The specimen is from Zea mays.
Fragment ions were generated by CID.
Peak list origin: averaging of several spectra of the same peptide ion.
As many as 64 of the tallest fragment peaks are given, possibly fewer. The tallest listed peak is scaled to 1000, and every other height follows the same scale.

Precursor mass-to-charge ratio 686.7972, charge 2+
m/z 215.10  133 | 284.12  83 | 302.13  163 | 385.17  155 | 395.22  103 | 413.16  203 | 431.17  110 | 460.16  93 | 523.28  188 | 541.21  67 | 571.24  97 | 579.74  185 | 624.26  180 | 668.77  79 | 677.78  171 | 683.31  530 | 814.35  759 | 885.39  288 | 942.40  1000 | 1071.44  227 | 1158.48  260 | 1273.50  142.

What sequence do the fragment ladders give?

The 2+ precursor ion, m/z 686.7972, has neutral mass 1371.580 Da.

y series | from C-terminus | start H2O + H+ (19.018):
y ion 395.22: +376.20 = a gap, left open
y ion 523.28: +128.06 = a gap that could be Q, or A + G
y ion 683.31: +160.03 = a gap that could be C + G
y ion 814.35: +131.04 = M
y ion 885.39: +71.04 = A
y ion 942.40: +57.01 = G
y ion 1071.44: +129.04 = E
y ion 1158.48: +87.04 = S
y ion 1273.50: +115.02 = D
From: last y ion; to: whole peptide (MH+); difference: 99.09 = V

b-ion series, N-terminus onward, starting at 1.007 (a proton):
b2 215.10: +214.09 = a gap that could be D + V
b3 302.13: +87.03 = S
b4 431.17: +129.04 = E

Putting the steps together: VDSEGAM[160.03 Da][128.06 Da][376.20 Da]. This is not a full sequence.

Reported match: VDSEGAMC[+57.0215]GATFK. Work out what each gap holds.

Gap 160.03 -> C[+57.0215] (160.031)
Gap 128.06 -> GA (128.059)
Gap 376.20 -> TFK (376.211)
Total: 1371.580 Da calculated, 1371.580 Da from the precursor.

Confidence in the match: 99%
Assigned peaks: {"b2": 215.10, "b3-H2O": 284.12, "b3": 302.13, "y3": 395.22, "b4-H2O": 413.16, "b4": 431.17, "y5": 523.28, "b6-H2O": 541.21, "y11^2+": 579.74, "p-H2O^2+": 677.78, "y6": 683.31, "y7": 814.35, "y8": 885.39, "y9": 942.40, "y10": 1071.44, "y11": 1158.48, "y12": 1273.50}